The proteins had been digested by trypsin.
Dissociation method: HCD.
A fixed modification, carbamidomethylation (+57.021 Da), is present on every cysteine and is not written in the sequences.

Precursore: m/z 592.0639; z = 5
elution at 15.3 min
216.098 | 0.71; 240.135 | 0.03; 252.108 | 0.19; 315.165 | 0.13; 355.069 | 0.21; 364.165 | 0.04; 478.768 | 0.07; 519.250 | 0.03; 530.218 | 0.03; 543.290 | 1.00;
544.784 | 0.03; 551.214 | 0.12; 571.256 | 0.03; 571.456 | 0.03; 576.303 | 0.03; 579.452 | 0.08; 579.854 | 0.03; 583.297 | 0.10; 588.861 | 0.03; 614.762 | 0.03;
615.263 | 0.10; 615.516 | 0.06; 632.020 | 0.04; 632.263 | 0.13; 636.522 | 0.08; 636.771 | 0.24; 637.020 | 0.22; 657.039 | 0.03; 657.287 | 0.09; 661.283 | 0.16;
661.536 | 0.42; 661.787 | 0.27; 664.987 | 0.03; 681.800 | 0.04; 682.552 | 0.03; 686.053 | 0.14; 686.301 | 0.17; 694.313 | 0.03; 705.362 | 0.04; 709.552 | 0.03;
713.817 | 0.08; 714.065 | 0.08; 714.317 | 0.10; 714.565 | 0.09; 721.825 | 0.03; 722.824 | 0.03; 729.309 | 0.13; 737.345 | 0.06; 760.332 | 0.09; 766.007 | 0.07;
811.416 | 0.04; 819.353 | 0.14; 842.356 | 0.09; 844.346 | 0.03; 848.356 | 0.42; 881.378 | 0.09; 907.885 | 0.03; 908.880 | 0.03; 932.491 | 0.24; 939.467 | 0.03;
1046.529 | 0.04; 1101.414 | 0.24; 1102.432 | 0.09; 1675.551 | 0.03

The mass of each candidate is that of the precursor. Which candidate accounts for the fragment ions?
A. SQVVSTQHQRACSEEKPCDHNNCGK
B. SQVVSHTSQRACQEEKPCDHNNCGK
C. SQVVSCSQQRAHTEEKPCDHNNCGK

Candidate C. Matched b and y ions per candidate: 12 for A, 11 for B and 14 for C.

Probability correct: 0.99
Matched peaks: b2+ at 216.098, y21+++ at 848.356, y9+ at 1101.414, y20+++ at 819.353, b3+ at 315.165, y6+ at 729.309, y9++ at 551.214, y10++ at 615.263, y22+++ at 881.378, y19+++ at 766.007, y3+ at 364.165, y17+++ at 694.313, y7+ at 844.346, y13+++ at 530.218